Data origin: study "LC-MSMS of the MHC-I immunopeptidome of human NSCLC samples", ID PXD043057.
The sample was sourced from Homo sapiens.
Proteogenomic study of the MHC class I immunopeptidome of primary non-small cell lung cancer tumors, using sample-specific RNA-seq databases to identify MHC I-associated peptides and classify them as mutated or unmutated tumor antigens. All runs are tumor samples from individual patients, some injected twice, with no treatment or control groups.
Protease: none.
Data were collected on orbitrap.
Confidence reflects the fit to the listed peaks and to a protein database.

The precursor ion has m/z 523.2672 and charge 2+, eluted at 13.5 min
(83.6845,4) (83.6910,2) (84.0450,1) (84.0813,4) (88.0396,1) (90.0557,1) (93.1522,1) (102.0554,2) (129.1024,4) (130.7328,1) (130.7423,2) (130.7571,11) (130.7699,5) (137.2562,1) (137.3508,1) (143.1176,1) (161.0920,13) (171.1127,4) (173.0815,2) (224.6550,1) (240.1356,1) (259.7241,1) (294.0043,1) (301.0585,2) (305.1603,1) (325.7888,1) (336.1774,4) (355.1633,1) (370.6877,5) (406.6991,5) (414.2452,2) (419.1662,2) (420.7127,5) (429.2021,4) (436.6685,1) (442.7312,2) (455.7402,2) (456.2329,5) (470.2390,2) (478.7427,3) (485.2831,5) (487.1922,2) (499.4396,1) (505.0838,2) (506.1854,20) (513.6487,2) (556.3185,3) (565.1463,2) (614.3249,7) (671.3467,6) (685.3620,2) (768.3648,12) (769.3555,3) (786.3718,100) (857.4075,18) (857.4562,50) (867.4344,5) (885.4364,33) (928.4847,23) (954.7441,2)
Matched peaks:
| m/z | ion |
|---|---|
| 786.3718 | b7 |
| 885.4364 | b8 |
| 161.0920 | y2 |
| 768.3648 | b7-H2O |
| 614.3249 | b5 |
| 671.3467 | b6 |
| 867.4344 | b8-H2O |
| 485.2831 | b4 |
| 336.1774 | b6++ |
| 171.1127 | internal VA |
| 84.0813 | K-NH3 immonium |
| 478.7427 | b9++ |
| 102.0554 | E immonium |
| 414.2452 | b3 |
| 88.0396 | D immonium |
| 84.0450 | E-H2O immonium |
| 143.1176 | internal VA-CO |
| 90.0557 | y1 |
Best hit: REKAEGDVAA (0.99)
Modified residues: none
Molecular formula: C42H72N14O17
Monoisotopic mass: 1044.5200 Da
Error: -0.1 ppm
Share of listed intensity explained: 50%
Protein's organism: Homo sapiens